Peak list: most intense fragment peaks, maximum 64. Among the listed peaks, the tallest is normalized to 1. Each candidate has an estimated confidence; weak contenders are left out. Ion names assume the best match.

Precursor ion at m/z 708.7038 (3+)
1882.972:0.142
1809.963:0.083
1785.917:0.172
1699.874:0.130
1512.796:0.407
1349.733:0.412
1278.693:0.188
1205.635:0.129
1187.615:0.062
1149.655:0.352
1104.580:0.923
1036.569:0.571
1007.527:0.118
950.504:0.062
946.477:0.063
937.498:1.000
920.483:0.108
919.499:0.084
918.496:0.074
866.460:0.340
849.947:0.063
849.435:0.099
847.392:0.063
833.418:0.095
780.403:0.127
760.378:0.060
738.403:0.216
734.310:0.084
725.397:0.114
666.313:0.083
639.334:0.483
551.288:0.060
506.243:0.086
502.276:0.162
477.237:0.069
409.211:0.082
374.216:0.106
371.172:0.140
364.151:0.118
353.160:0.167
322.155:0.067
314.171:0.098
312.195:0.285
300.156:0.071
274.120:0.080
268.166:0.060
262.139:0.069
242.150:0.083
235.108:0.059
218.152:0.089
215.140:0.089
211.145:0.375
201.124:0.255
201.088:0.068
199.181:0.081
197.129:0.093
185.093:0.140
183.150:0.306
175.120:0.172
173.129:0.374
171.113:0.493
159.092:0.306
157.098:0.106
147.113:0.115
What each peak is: 175.12: y1; 374.22: y4; 502.28: y5; 639.33: y6; 738.40: y7; 866.46: y8; 937.50: y9; 1036.57: y10; 1149.66: y11; 1278.69: y12; 1349.73: y13; 1512.80: y14; 849.95: y15^2+; 1785.92: y16; 1882.97: y17; 171.11: b2; 242.15: b3; 1187.62: b11; 849.44: y8-17; 157.10: internal PS-28; 185.09: internal PS; 201.09: internal AE; 235.11: internal YA; 274.12: internal SW; 314.17: internal AEL; 353.16: internal PSW-18; 364.15: internal YAE; 371.17: internal PSW; 477.24: internal YAEL; 159.09: immonium W
Possible sequences:
1. GLAPSWYAELVAQVHQAGAR (0.99)
Modified residues: none | Calculated monoisotopic mass: 2123.0912 Da | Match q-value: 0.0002 | Protein: Tagatose-6-phosphate kinase (lacC2, A0ABY3Z515) | Location: 141-160 | Taxon: Streptomyces rimosus | Order not fixed by the main ion series: G1-L2, A17-A19

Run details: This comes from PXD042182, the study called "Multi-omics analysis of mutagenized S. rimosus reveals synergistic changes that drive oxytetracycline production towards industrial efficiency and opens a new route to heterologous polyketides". Sample from Streptomyces rimosus subsp. rimosus. Recorded for this sample: material: cells. Proteins were cut into peptides with trypsin. MS used: Q Exactive HF. Charge deconvolution was applied to those fragments whose charge was readable.